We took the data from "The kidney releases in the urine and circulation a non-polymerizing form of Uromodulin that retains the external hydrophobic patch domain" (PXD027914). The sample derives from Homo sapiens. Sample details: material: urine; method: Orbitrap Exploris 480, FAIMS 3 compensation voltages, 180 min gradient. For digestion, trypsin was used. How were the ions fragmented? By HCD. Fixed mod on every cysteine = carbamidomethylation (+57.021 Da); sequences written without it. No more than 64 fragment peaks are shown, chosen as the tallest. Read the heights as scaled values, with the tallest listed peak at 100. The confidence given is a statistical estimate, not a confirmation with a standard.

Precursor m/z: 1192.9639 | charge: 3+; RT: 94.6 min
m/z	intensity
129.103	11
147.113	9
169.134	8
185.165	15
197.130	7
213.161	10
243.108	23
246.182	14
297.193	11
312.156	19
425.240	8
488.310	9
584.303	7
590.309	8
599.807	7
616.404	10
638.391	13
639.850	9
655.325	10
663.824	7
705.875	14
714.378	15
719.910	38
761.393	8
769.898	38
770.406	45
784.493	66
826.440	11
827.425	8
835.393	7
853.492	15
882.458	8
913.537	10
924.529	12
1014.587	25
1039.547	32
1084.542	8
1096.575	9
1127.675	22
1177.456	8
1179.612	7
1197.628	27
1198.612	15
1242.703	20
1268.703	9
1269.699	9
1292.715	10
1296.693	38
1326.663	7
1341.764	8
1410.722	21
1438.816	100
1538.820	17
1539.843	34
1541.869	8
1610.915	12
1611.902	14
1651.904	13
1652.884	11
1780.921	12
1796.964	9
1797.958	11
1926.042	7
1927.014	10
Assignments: y1 +K at 147.11, y2 +V at 246.18, y4 +LE at 488.31, y5 +K at 616.40, y7 +PA at 784.49, y8 +E at 913.54, y9 +T at 1014.59, y10 +L at 1127.68, y11 +N[Deamidated] at 1242.70, y12 +V at 1341.76, y13 +P at 1438.82, y13++ at 719.91, y14 +T at 1539.84, y15 +A at 1610.92, y17 +GE at 1796.96, y18 +E at 1926.04, b2 +VL at 213.16, b5 +NQE at 584.30, b7 +LR at 853.49, b8 +A at 924.53, b9 +D at 1039.55, b10 +G at 1096.58, b11 +T at 1197.63, b12 +V at 1296.69, b13 +N at 1410.72, b13++ at 705.88, b14 +Q at 1538.82, b14++ at 769.90, b15 +I at 1651.90, b15++ at 826.44, b16 +E at 1780.92, y1-H2O at 129.10, b11-H2O at 1179.61, b11-H2O++ at 590.31, b12-H2O++ at 639.85, b14-NH3++ at 761.39, b16-NH3++ at 882.46, a2 at 185.17, a12 at 1268.70, int(PV-CO) at 169.13, int(PV) at 197.13, int(NQ) at 243.11, int(PAK) at 297.19, int(PVN[Deamidated]) at 312.16, int(PVN[Deamidated]L) at 425.24, int(PAKLEV) at 638.39, b14++ 13C at 770.41, a12 13C at 1269.70, y17 13C at 1797.96
Hits:
1. VLNQELRADGTVNQIEGEATPVN[Deamidated]LTEPAKLEVK (99%)
PTMs: deamidation on N23 | Matched intensity: 86% | Precursor neutral mass: 3575.870 Da